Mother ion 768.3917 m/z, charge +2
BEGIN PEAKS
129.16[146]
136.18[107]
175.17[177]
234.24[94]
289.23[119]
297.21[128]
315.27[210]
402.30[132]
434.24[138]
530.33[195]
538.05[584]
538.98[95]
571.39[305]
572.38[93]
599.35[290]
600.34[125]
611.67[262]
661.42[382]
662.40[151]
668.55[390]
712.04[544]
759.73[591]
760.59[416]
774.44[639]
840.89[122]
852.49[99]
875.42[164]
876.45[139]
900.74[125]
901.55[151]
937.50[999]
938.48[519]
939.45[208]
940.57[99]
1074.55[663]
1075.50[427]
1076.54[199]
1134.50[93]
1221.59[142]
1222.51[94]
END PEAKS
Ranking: {"ISNFHYLMQLNR": 0.99}
Mods: none; Molecular formula: C69H106N20O18S; Calculated mass: 1534.7715 Da; Precursor mass error: -1.7 ppm; Share of listed intensity explained: 81%; Bonds covered: 11 of 11; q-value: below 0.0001; From protein: WD repeat-containing protein 81 (Wdr81, Q5ND34); Residues: 355-366; Neutral mass: 1534.769 Da; Stretches of unproven order: none
Matched peaks:
m/z 136.18: Imm-Y
m/z 175.17: y1
m/z 289.23: y2
m/z 297.21: b3-H2O
m/z 315.27: b3
m/z 402.30: y3
m/z 434.24: a4
m/z 530.33: y4
m/z 538.05: y8^2+
m/z 571.39: a5
m/z 599.35: b5
m/z 600.34: b5 13C
m/z 611.67: y9^2+
m/z 661.42: y5
m/z 662.40: y5 13C
m/z 668.55: y10^2+
m/z 712.04: y11^2+
m/z 759.73: prec-H2O^2+
m/z 774.44: y6
m/z 875.42: b7
m/z 937.50: y7
m/z 938.48: y7 13C
m/z 1074.55: y8
m/z 1075.50: y8 13C
m/z 1134.50: b9
m/z 1221.59: y9
m/z 1222.51: y9 13C

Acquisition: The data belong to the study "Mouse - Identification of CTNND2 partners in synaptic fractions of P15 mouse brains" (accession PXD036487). This one is from Mus musculus. Experimental condition: strain: Swiss; material: brain synaptic membrane fraction; time: postnatal day 15. Enzyme: trypsin. For these measurements the instrument was Orbitrap Fusion and fragmentation was done by HCD. Fragment tolerance: 0.5 m/z.